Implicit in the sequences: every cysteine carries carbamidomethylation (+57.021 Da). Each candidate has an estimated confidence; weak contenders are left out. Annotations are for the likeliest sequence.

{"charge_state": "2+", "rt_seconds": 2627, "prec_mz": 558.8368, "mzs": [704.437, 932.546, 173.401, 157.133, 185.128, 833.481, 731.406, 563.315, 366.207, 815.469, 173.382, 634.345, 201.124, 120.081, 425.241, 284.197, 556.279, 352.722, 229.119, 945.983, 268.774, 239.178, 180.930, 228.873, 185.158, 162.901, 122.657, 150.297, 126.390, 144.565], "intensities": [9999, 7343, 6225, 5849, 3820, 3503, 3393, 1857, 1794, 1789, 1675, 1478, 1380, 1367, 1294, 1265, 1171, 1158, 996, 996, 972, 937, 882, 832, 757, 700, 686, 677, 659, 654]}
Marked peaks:
704.437 → y6
352.722 → y6 2+
833.481 → y7
932.546 → y8
185.128 → b2
284.197 → b3
815.469 → y7-H2O
157.133 → a2
201.124 → SL internal
229.119 → VE internal
120.081 → imm F
Top candidate: AIVEPFSLLK
Match probability: 90%
Elemental formula: C54H89N11O14 | Monoisotopic mass: 1115.6590 Da | Error: +0.0 ppm | Explained intensity: 58% | Bond coverage: 3 of 9 | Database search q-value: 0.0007 | Protein match: Bifunctional protein GlmU (glmU2, A0A0D8FUV3) | Protein positions: 356-365 | Organism: Ferrimicrobium acidiphilum | Neutral mass: 1115.659 Da

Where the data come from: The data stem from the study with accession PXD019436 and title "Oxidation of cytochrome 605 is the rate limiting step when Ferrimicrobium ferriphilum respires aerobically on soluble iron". The sample was taken from Ferrimicrobium acidiphilum DSM 19497. Sample details: run type: fraction series; strain: DSM 19497; material: cells; fraction: basic reverse phase fraction 02. Digest: trypsin. Peptides were fragmented with HCD and the spectra were recorded on Orbitrap Fusion.